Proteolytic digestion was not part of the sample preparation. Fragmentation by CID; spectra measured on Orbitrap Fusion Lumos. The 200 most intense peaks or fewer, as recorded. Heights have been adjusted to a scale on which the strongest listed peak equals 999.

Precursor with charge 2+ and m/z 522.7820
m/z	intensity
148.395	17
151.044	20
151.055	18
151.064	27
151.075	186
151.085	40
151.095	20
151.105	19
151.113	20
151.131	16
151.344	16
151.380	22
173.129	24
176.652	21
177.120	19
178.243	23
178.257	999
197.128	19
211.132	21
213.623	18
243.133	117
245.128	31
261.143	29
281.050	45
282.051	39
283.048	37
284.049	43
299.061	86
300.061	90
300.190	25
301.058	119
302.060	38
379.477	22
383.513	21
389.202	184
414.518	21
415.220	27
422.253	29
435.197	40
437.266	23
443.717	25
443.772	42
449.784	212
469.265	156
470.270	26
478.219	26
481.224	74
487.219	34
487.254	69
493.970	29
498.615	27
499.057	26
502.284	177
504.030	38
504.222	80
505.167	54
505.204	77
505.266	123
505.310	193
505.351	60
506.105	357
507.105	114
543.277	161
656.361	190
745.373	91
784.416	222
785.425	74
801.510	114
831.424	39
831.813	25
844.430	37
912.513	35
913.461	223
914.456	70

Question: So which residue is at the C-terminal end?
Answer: Leucine or isoleucine, written L/I.

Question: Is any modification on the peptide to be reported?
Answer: No, none.

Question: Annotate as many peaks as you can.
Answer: 261.143 [y2] | 389.202 [y3] | 502.284 [y4] | 745.373 [y6] | 844.430 [y7] | 300.190 [b3] | 415.220 [b4] | 543.277 [b5] | 656.361 [b6] | 784.416 [b7] | 913.461 [b8] | 243.133 [y2-H2O] | 173.129 [a2] | 785.425 [b7 13C] | 914.456 [b8 13C]

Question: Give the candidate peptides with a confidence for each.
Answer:
1) SLVDQIQEL (99%)